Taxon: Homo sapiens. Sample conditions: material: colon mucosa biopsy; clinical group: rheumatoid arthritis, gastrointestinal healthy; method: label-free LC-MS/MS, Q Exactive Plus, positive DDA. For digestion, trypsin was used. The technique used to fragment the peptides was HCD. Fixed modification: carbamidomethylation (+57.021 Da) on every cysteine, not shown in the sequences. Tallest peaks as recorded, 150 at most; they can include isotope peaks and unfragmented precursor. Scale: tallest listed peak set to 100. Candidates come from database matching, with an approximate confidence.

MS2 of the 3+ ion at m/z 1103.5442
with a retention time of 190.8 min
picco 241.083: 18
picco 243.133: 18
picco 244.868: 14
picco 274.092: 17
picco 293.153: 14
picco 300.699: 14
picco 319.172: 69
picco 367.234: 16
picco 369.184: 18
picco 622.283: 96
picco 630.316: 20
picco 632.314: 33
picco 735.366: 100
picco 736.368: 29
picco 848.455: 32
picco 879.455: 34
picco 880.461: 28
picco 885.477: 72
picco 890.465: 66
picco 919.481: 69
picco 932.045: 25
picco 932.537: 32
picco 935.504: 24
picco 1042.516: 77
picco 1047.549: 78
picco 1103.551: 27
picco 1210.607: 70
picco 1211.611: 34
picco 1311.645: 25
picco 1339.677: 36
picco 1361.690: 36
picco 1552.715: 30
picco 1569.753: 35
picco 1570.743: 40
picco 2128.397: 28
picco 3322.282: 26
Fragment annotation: 319.172 [y3], 622.283 [y6], 735.366 [y7], 848.455 [y8], 919.481 [y9], 1047.549 [y10], 1311.645 [y12], 1569.753 [y15], 879.455 [b8], 1042.516 [b9], 1210.607 [b11], 1552.715 [y15-NH3], 736.368 [y7 iso1], 880.461 [b8 iso1], 1211.611 [b11 iso1], 1570.743 [y15 iso1]
Candidate sequences:
#1 VTWVNAHAYPAQWTLGSNTYQAILSTDGSR via the M+1 peak (likely)
#2 VTWVNAHAYPAQWTLGSN(deam)TYQAILSTDGSR (long shot)
Protein: Mucin-4 (MUC4, Q99102)
Protein positions: 4451-4480
Organism: Homo sapiens
Measured neutral mass: 3307.611 Da (M+1 peak)